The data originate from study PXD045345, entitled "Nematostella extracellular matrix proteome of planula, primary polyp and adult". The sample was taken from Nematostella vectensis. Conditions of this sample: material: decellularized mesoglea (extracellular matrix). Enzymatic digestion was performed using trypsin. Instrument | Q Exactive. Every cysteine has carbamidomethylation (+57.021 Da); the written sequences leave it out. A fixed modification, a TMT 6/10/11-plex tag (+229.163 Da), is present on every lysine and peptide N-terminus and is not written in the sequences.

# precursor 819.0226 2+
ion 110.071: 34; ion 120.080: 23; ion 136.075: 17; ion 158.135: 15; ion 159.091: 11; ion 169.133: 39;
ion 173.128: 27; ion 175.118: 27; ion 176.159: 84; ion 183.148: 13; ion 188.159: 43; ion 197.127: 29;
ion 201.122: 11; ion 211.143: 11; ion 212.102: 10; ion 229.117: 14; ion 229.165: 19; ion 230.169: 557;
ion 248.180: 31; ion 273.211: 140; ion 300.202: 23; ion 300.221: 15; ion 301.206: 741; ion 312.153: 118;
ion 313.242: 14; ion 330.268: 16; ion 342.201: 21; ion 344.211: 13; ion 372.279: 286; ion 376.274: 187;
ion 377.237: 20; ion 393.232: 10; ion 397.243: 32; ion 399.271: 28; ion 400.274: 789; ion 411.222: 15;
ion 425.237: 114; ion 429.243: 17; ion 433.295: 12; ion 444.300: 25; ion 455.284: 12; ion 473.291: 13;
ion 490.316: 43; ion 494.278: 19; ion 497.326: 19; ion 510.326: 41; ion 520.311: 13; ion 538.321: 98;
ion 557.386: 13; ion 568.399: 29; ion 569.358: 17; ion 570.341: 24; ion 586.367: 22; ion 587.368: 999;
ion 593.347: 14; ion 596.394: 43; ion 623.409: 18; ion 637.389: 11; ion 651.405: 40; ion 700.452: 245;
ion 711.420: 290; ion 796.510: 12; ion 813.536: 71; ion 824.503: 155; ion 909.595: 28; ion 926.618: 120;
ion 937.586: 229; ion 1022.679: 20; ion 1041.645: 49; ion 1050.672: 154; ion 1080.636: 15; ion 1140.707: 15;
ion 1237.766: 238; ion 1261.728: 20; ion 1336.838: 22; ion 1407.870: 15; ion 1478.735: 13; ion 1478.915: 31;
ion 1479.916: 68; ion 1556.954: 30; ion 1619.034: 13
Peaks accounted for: 587.368 y3 | 400.274 b2 | 301.206 b1 | 230.169 whole tag | 711.420 b5 | 372.279 a2 | 700.452 y4 | 1237.766 y9 | 937.586 b7 | 376.274 y1 | 824.503 b6 | 1050.672 b8 | 273.211 a1 | 926.618 y6 | 312.153 int(PVD) | 425.237 int(PVDL) | 538.321 int(PVDLL) | 813.536 y5 | 1041.645 y7 | 490.316 y2 | 596.394 b4 | 651.405 int(PVDLLL) | 169.133 int(VP-CO) | 197.127 int(VP) | 568.399 a4 | 909.595 y6-NH3 | 570.341 y3-NH3 | 1336.838 y10 | 342.201 int(DLL) | 1022.679 a8 | 497.326 b3 | 569.358 y3-H2O | 1140.707 y8 | 411.222 int(VPVD) | 229.117 int(DL) | 183.148 int(LP-CO) | 473.291 y2-NH3 | 455.284 int(DLLL) | 796.510 y5-NH3 | 211.143 int(LP) | 201.122 int(DL-CO) | 212.102 int(PN)
First choice: AVPVDLLLPNK [0.99]
Molecular formula: C71[13C]8H135N15[15N]2O19
Precursor mass error: -1.4 ppm
Intensity explained: 87%
Measured neutral mass: 1636.031 Da